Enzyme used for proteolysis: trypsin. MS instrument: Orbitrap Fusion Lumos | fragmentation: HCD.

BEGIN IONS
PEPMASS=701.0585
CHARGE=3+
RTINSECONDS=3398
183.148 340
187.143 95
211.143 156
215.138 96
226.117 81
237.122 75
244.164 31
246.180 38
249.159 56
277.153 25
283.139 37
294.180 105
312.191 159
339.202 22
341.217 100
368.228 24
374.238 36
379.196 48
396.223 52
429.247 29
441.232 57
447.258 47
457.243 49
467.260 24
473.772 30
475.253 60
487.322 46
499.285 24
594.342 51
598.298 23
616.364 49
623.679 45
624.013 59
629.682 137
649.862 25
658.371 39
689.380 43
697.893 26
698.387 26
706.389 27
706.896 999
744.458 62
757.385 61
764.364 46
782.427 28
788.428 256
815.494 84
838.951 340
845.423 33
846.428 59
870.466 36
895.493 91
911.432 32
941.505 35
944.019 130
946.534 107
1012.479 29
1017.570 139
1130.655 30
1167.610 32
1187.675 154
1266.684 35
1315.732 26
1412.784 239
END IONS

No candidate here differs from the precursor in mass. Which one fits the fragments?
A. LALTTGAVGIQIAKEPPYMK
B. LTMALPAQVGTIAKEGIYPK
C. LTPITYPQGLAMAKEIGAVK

C
The matched b and y ions number 1 for A, 5 for B and 24 for C.

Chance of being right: 99%
Ion assignments:
ion	m/z
y14^2+	706.896
y16^2+	838.951
int(PI-28)	183.148
y15^2+	788.428
y14	1412.784
b3	312.191
int(PI)	211.143
y12	1187.675
y10	1017.570
y18^3+	629.682
y18^2+	944.019
y9	946.534
b3-18	294.180
int(IGAV)	341.217
b2	215.138
a2	187.143
y17^2+	895.493
y8	815.494
int(PQ)	226.117
y7	744.458
int(PITY)	475.253
int(PQGL)	396.223
y12^2+	594.342
y6	616.364
y5	487.322
b6	689.380
y13^2+	658.371
y2	246.180
int(PQG)	283.139
y4	374.238
y5^2+	244.164
y11	1130.655
y9^2+	473.772
y14-17^2+	698.387
y14-18^2+	697.893
y13	1315.732
y13-17^2+	649.862
int(PQGLA)	467.260
int(PQGLAM)	598.298